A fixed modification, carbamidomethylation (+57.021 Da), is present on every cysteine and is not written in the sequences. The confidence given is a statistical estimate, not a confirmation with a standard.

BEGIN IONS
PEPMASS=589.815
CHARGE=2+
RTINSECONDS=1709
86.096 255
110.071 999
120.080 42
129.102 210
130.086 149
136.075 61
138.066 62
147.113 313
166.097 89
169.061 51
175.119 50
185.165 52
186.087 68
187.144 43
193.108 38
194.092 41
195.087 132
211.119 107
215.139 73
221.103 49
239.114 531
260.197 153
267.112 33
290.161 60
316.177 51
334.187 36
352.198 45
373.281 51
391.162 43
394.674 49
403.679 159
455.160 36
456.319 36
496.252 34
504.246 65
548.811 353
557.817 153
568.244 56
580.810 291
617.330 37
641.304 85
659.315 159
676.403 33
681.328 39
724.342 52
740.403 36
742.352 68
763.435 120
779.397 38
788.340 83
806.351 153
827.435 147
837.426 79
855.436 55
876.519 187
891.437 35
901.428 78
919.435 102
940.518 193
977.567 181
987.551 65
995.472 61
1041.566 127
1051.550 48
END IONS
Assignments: 147.113 = y1 +K; 260.197 = y2 +I; 373.281 = y3 +L; 740.403 = y6 +GYM(ox); 827.435 = y7 +S; 940.518 = y8 +I; 1041.566 = y9 +T; 239.114 = b2 +HT; 352.198 = b3 +I; 496.252 = b5 +SG; 659.315 = b6 +Y; 806.351 = b7 +M(ox); 403.679 = b7^2+; 919.435 = b8 +L; 129.102 = y1-H2O; 130.086 = y1-NH3; 456.319 = y4-CH4SO; 676.403 = y6-CH4SO; 763.435 = y7-CH4SO; 876.519 = y8-CH4SO; 977.567 = y9-CH4SO; 221.103 = b2-H2O; 334.187 = b3-H2O; 641.304 = b6-H2O; 742.352 = b7-CH4SO; 788.340 = b7-H2O; 394.674 = b7-H2O^2+; 855.436 = b8-CH4SO; 901.428 = b8-H2O; 211.119 = a2; 891.437 = a8; 557.817 = precursor-CH4SO^2+; 580.810 = precursor-H2O^2+; 187.144 = internal TI-CO; 215.139 = internal TI; 455.160 = internal SGYM(ox); 86.096 = imm. L/I; 110.071 = imm. H; 136.075 = imm. Y
Putative IDs:
1) HTISGYM(ox)LIK, 99%
Modifications: oxidation on M7 | Elemental formula: C53H87N13O15S | Monoisotopic mass: 1177.6165 Da | Backbone bonds with an ion: 9 of 9 | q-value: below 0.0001 | Observed mass: 1177.615 Da

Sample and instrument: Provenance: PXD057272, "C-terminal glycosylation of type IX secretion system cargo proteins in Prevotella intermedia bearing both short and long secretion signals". Species: Prevotella intermedia ATCC 25611 = DSM 20706. Conditions of this sample: strain: ATCC 25611; medium: brain-heart infusion and tryptic soy broth with hemin, vitamin K and cysteine; time: 24 h growth. Peptides were generated by digestion with trypsin. MS/MS acquired on Orbitrap Fusion Lumos.